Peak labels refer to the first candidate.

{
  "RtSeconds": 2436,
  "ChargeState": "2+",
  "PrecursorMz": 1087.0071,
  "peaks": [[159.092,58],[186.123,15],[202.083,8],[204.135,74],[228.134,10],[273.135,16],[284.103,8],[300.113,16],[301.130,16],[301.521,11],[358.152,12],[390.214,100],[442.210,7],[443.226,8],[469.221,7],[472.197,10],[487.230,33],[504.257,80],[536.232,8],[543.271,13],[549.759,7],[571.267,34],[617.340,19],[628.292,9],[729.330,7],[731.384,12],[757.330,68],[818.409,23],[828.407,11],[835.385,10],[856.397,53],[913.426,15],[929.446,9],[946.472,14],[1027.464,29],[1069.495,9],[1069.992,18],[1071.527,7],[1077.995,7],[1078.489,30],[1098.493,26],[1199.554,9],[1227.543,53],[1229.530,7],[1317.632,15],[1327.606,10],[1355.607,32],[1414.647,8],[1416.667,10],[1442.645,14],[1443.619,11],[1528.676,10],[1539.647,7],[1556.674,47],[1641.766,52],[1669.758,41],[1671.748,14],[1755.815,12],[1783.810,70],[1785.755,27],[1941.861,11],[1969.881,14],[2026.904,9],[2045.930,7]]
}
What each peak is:
159.092	immonium W
186.123	y2-H2O
202.083	int. SN
204.135	y2
228.134	int. NI
273.135	int. NW-CO
300.113	b2
301.130	int. NW
358.152	int. NWG
390.214	y3
443.226	int. QSNI
472.197	b4
487.230	y4-NH3
504.257	y4
543.271	a5
549.759	b11(2+)
571.267	b5
617.340	y5
628.292	b6
729.330	a7
731.384	y6
757.330	b7
818.409	y7
828.407	a8
835.385	b16(2+)
856.397	b8
913.426	b9
929.446	y8-NH3
946.472	y8
1027.464	b10
1077.995	prec-H2O(2+)
1078.489	prec-NH3(2+)
1098.493	b11
1199.554	a12
1227.543	b12
1317.632	y12
1327.606	a13
1355.607	b13
1414.647	a14
1442.645	b14
1528.676	a15
1539.647	b15-NH3
1556.674	b15
1641.766	a16
1669.758	b16
1755.815	a17
1783.810	b17
1969.881	b18
2026.904	b19
Hits:
1. C(pyrocam)RATVGEVGNAEQSNINWGK, 0.75
Neutral mass: 2172.000 Da

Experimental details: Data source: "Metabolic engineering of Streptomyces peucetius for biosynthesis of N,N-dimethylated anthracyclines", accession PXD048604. The biological source of the sample is Streptomyces peucetius subsp. caesius. Enzyme used for proteolysis: trypsin. The measurements used Q Exactive HF as the mass spectrometer and HCD for fragmentation.